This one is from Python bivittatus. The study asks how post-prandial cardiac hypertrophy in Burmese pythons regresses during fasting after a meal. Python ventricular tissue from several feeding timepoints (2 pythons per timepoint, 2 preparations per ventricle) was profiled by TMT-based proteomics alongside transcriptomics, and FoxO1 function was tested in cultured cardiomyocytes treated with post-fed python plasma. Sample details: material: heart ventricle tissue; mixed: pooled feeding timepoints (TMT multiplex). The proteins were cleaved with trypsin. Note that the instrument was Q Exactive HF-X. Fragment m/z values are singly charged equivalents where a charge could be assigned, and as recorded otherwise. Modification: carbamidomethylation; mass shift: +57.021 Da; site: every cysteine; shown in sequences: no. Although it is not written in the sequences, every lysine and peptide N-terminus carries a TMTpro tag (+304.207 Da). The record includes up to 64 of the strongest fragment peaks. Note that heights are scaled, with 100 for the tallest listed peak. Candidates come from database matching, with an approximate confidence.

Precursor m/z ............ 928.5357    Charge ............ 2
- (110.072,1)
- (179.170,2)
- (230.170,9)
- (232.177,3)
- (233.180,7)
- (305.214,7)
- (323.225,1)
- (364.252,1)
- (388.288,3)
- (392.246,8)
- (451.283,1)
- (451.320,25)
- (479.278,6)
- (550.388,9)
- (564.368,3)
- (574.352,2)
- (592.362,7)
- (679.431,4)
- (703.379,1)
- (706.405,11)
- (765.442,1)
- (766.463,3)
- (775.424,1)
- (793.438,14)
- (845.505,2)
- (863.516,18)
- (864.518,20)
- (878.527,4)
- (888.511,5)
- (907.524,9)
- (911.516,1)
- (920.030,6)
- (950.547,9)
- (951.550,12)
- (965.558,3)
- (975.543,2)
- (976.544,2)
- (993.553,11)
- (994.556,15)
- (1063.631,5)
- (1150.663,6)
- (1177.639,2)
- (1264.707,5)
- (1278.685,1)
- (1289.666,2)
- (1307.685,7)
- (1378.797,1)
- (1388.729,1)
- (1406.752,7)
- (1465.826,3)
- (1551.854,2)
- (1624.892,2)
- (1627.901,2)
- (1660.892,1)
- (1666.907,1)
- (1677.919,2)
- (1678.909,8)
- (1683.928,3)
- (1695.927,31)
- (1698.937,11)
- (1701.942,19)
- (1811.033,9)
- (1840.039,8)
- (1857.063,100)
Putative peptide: SSLNSLSPSEVK
Estimated probability: 99%
Mods: only the fixed ones | Elemental formula: C68[13C]14H140N16[15N]4O27 | Precursor mass error: +1.1 ppm | Cleavages seen: 11 of 11 | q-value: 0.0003 | Observed mass: 1855.057 Da
Fragment assignments:
| m/z | ion |
|---|---|
| 451.320 | y1 |
| 550.388 | y2 |
| 679.431 | y3 |
| 766.463 | y4 |
| 863.516 | y5 |
| 950.547 | y6 |
| 1063.631 | y7 |
| 1150.663 | y8 |
| 1264.707 | y9 |
| 392.246 | b1 |
| 479.278 | b2 |
| 592.362 | b3 |
| 706.405 | b4 |
| 793.438 | b5 |
| 993.553 | b7 |
| 1177.639 | b9 |
| 845.505 | y5-H2O |
| 574.352 | b3-H2O |
| 775.424 | b5-H2O |
| 888.511 | b6-H2O |
| 975.543 | b7-H2O |
| 1289.666 | b10-NH3 |
| 1388.729 | b11-NH3 |
| 364.252 | a1 |
| 451.283 | a2 |
| 564.368 | a3 |
| 765.442 | a5 |
| 965.558 | a7 |
| 305.214 | intact tag |
| 864.518 | y5 M+1 |
| 976.544 | b7-H2O M+1 |